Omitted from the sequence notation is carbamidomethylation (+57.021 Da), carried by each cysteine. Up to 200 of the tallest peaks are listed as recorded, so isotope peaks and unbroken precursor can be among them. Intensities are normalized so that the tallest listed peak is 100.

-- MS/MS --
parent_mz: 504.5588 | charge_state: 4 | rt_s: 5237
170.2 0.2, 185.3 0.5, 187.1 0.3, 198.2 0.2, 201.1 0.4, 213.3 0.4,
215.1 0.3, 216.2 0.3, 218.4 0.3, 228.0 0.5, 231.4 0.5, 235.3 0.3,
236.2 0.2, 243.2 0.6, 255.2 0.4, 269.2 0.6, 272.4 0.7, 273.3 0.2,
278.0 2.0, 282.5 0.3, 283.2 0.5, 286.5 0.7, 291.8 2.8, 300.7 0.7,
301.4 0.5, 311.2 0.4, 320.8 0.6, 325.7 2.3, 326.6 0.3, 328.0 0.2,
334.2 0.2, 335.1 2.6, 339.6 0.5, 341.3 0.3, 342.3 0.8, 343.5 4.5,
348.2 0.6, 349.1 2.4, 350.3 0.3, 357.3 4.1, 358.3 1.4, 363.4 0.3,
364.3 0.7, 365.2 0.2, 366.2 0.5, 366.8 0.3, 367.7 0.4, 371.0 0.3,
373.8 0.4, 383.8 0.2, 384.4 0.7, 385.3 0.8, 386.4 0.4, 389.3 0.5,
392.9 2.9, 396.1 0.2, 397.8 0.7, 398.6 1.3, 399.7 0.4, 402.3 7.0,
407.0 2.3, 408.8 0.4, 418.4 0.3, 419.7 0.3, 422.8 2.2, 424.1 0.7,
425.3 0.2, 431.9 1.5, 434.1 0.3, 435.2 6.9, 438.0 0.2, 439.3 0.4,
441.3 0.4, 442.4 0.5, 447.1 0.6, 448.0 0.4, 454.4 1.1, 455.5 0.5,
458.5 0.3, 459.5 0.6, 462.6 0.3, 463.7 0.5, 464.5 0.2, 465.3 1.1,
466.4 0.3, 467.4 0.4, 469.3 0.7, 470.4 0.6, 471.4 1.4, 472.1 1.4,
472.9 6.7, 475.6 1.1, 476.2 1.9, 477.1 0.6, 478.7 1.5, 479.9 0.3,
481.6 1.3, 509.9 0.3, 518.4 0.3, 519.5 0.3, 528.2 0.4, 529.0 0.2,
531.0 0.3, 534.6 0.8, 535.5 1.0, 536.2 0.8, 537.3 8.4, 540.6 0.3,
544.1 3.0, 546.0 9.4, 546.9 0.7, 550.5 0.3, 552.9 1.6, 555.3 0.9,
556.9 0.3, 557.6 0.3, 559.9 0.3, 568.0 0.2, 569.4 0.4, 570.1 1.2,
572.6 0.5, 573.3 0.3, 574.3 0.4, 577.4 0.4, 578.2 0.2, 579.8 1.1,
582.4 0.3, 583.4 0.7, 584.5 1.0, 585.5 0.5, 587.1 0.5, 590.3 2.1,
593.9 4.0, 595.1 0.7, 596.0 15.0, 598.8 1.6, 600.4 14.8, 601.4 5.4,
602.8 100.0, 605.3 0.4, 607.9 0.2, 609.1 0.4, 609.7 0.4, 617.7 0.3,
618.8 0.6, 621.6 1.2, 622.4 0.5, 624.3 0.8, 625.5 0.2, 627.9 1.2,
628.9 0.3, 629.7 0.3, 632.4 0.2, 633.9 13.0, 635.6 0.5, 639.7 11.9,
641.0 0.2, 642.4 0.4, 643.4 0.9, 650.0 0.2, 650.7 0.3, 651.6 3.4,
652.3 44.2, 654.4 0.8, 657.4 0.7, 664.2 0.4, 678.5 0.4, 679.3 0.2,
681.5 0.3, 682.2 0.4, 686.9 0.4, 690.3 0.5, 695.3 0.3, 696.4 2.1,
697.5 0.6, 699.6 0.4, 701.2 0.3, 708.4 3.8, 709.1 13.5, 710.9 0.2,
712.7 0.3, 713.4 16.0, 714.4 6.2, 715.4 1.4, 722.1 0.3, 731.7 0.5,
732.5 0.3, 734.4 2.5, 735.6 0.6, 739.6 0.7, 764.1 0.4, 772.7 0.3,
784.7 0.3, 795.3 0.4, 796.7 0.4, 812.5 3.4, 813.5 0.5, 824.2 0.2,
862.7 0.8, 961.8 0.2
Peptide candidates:
1. DRISQLVLEVKIRPHLV, probability 0.99
Mods: none
Molecular formula: C91H159N27O24
Mass error: +0.5 ppm
Explained intensity: 58%
From protein: Alcohol dehydrogenase 4 (adh4, Q09669)
Position in protein: 364-380
Taxon: Schizosaccharomyces pombe
Precursor neutral mass: 2014.206 Da
Order taken from the database: D1-Q5, E9-K11, I12-H15, L16-V17
Labelled peaks:
| m/z | ion |
|---|---|
| 407.0 | b7(2+) |
| 435.2 | y11(3+) |
| 537.3 | y9-H2O(2+) or y9-NH3(2+) |
| 546.0 | y9(2+) |
| 596.0 | b15(3+) |
| 600.4 | b5 |
| 601.4 | b5+i |
| 602.8 | y10(2+) |
| 652.3 | y11(2+) |
| 696.4 | b6-NH3 |
| 697.5 | b6-NH3+i |
| 708.4 | y12(2+) |
| 713.4 | b6 |
| 714.4 | b6+i |
| 734.4 | y6 |
| 735.6 | y6+i |
| 812.5 | b7 |
| 813.5 | b7+i |

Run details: Sample organism: Schizosaccharomyces pombe OY26. The sample: strain: oy26; material: whole cell lysate; extract: in-gel digest with AspN. The proteins were cleaved with Asp-N. Recorded with CID fragmentation (instrument: LTQ Orbitrap Elite). Fragment m/z values are accurate only to about 0.5.